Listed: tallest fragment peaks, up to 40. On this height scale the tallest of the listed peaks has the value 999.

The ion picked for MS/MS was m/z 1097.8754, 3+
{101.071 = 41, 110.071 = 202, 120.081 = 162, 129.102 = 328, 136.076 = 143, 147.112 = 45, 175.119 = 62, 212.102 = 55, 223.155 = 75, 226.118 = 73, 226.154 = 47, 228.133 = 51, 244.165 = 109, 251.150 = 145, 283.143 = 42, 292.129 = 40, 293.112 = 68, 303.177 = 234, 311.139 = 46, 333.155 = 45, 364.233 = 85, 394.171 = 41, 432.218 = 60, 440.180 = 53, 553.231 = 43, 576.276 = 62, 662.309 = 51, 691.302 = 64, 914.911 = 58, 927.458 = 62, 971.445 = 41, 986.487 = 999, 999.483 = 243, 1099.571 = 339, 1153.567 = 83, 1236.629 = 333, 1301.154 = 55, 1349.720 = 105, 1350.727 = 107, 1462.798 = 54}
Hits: {"ADNKFN(deam)KEQQNAFYEILHLPNLTEEQR isolated at M+1": "favoured", "ADNKFNKEQQN(deam)AFYEILHLPNLTEEQR isolated at M+1": "outside chance"}
Organism: Staphylococcus aureus
Ions assigned, assuming the first:
imm(Q): 101.071
imm(H): 110.071
imm(F): 120.081
imm(Y): 136.076
y_1: 175.119
PN internal: 212.102
LH-CO internal: 223.155
NL internal: 228.133
LH internal: 251.150
FY-CO internal: 283.143
YE internal: 293.112
y_2: 303.177
FY internal: 311.139
NAF internal: 333.155
ILH internal: 364.233
y_3: 432.218
FYE internal: 440.180
b_5: 576.276
y_5: 662.309
b_6: 691.302
b_15^2+: 914.911
b_16^2+: 971.445
y_8: 986.487
y_9: 1099.571
y_10: 1236.629
y_11: 1349.720
y_11 13C: 1350.727
y_12: 1462.798

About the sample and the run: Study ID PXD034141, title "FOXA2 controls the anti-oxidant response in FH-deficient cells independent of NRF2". Material from Mus musculus was analysed. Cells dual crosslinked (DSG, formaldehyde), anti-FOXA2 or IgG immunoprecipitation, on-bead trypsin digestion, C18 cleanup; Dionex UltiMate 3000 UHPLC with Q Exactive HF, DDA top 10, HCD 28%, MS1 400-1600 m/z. Sample conditions: strain: Fh1fl/fl cell line; material: cells; genotype: wild type (Fh1 floxed); treatment: normal IgG pull-down; time: 48 hours culture; extract: RIME immunoprecipitation, on-bead tryptic digest. The proteins had been digested by trypsin. Fragment spectra were generated by HCD and measured on Q Exactive HF.